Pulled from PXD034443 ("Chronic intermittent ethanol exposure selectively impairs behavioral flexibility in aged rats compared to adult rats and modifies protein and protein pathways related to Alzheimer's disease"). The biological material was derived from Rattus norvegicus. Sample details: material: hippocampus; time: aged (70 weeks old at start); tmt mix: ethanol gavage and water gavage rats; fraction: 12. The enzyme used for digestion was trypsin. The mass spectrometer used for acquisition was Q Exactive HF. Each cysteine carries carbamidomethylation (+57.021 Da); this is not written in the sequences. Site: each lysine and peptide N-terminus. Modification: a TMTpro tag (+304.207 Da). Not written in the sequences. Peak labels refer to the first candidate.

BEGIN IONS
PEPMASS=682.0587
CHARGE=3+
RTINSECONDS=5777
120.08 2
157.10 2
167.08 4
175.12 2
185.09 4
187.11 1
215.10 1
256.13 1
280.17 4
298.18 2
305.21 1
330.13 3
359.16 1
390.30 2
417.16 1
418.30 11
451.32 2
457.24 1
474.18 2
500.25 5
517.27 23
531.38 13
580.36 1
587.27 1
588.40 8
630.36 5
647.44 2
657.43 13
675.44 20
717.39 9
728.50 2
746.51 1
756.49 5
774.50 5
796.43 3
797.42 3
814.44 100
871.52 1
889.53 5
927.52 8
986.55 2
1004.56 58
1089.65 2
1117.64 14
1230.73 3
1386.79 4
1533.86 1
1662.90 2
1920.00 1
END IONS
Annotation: 157.10 = internal-PS-CO; 167.08 = internal-PS-H2O; 175.12 = y1+; 185.09 = internal-PS; 187.11 = internal-SV; 215.10 = internal-VD; 256.13 = internal-PAS; 280.17 = internal-LPS-H2O; 298.18 = internal-LPS; 305.21 = tag ion; 330.13 = internal-VDD; 359.16 = internal-GSVD; 390.30 = a1+; 417.16 = internal-SVDD; 418.30 = b1+; 500.25 = y5-NH3+; 517.27 = y5+; 531.38 = b2+; 588.40 = b3+; 630.36 = y6+; 647.44 = a4+; 657.43 = b4-H2O+; 675.44 = b4+; 717.39 = y7+; 746.51 = a5+; 756.49 = b5-H2O+; 774.50 = b5+; 796.43 = y8-H2O+; 797.42 = y8-NH3+; 814.44 = y8+; 871.52 = b6-H2O+; 889.53 = b6+; 927.52 = y9+; 986.55 = b7-H2O+; 1004.56 = b7+; 1089.65 = a8+; 1117.64 = b8+; 1230.73 = b9+
Shortlist:
1. LIGSVDDLLPSLPASSR (confidence 99%)
Modified residues: only the fixed ones; Molecular formula: C84[13C]7H155N21[15N]2O29; Calculated mass: 2043.1537 Da; Mass error: +0.3 ppm; Organism: Rattus norvegicus; Precursor neutral mass: 2043.154 Da; Stretches of unproven order: P13-S16